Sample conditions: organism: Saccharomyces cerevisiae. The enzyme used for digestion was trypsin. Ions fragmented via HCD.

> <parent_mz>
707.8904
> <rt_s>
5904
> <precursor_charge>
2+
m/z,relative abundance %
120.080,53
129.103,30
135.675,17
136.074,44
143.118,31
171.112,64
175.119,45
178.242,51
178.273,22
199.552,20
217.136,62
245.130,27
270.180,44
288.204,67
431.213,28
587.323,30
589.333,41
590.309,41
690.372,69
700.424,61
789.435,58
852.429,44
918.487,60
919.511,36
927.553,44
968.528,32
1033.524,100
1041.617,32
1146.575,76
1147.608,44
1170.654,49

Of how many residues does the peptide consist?
Number of residues: 12.

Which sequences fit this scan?
MIENNLLAIDIR
Estimated confidence: 99%

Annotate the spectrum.
  175.119 y1
  217.136 a2
  245.130 b2
  288.204 y2
  700.424 y6
  927.553 y8
  1041.617 y9
  1170.654 y10